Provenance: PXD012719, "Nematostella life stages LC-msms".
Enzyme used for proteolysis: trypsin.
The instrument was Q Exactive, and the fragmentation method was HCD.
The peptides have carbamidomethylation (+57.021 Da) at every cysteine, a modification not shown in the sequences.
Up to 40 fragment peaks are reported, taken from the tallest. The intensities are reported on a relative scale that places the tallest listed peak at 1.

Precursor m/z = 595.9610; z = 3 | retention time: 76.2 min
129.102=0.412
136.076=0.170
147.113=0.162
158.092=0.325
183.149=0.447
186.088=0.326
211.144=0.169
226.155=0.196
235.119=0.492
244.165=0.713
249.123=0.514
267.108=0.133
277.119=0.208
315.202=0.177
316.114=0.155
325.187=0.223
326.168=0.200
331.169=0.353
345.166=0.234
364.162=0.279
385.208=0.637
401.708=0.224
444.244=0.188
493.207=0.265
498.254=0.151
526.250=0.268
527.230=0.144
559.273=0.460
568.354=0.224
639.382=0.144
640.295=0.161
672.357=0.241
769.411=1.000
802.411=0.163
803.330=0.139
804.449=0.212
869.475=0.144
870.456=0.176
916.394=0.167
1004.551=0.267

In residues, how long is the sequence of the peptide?
Its length is 15 residues.

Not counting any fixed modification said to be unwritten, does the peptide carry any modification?
No.

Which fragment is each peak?
y1 +K = 147.11, y2 +P = 244.17, y3 +A = 315.20, y4 +E = 444.24, y5 +D = 559.27, y6 +I = 672.36, y7 +P = 769.41, y7++ = 385.21, y8 +T = 870.46, b2 +FE = 277.12, b6 = 803.33, y1-H2O = 129.10, y2-H2O = 226.16, a2 = 249.12, int(PI-CO) = 183.15, int(PI) = 211.14, int(PH) = 235.12, int(HE) = 267.11, int(DEA) = 316.11, int(EPH) = 364.16, int(EPHE) = 493.21, int(PIDEA) = 526.25, immonium Y = 136.08

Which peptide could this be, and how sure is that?
FEPHEYLTPIDEAPK
Confidence in the match: firm, 99%